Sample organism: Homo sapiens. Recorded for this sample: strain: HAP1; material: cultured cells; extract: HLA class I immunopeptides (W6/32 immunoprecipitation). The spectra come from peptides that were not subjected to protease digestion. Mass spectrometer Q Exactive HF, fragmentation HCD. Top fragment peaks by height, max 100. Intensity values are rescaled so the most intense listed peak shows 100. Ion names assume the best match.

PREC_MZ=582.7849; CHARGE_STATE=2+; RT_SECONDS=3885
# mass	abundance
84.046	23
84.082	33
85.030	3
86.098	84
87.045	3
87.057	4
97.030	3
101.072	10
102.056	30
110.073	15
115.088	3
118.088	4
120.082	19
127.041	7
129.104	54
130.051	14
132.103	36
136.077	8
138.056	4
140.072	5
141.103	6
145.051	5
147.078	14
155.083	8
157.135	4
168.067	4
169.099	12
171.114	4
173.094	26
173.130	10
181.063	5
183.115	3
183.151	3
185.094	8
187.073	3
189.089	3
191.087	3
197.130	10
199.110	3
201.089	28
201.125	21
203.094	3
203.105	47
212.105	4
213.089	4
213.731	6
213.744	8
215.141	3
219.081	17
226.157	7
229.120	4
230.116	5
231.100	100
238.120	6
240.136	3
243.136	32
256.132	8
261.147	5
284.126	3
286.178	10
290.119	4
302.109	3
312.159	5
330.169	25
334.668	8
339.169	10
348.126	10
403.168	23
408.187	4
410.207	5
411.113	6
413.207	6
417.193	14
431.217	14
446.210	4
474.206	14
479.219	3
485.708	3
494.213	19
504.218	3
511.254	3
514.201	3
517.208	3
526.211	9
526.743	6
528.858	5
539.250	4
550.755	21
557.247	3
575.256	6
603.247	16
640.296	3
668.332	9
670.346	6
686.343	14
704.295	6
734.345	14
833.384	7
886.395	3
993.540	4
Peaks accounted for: 84.046 imm(E-H2O) | 86.098 imm(L/I) | 102.056 imm(E) | 132.103 y1 | 203.105 a2 | 213.089 b2-H2O | 231.100 b2 | 238.120 internal PSA-H2O | 243.136 y2-H2O | 256.132 internal PSA | 261.147 y2 | 290.119 internal AM(+15.99)A | 312.159 b3-H2O | 330.169 b3 | 348.126 internal M(+15.99)AE | 403.168 internal PSAM(+15.99) | 413.207 b4-H2O | 431.217 b4 | 474.206 internal PSAM(+15.99)A | 479.219 y4 | 603.247 internal PSAM(+15.99)AE | 668.332 b7-H2O | 670.346 y7-CH4SO | 686.343 b7 | 734.345 y7 | 833.384 b8
Potential peptides:
  TEVTPSAM(+15.99)AEL [0.99]
Mods: oxidation on M8; Chemical formula: C48H81N11O20S; Calculated mass: 1163.5380 Da; Error: +14.8 ppm; Bond coverage: 7 of 10; Protein's organism: Homo sapiens; Precursor neutral mass: 1163.555 Da